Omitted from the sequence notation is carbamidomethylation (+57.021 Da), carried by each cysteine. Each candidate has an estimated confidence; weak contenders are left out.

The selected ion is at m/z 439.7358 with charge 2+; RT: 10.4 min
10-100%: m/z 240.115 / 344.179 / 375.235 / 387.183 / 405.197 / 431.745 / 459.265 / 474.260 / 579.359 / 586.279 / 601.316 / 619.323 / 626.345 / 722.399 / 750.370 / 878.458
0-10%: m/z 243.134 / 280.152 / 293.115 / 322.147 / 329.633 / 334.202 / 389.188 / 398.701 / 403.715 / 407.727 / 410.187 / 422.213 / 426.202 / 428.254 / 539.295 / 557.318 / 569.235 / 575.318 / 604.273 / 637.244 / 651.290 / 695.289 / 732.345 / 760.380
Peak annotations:
y3	405.20
y5	619.32
y6	750.37
y3-H2O	387.18
y5-H2O	601.32
b5-NH3	586.28
internal IE	243.13
internal TIE	344.18
Peptide call: KMTIEEK (prob. 0.40) / KMTLEEK (prob. 0.40) / anything else (prob. 0.20)
Neutral mass: 877.457 Da

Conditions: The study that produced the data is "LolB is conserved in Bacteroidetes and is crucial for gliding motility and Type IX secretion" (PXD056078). Organism(s): Flavobacterium johnsoniae. The digest was prepared with trypsin. Instrument for these spectra: timsTOF Pro.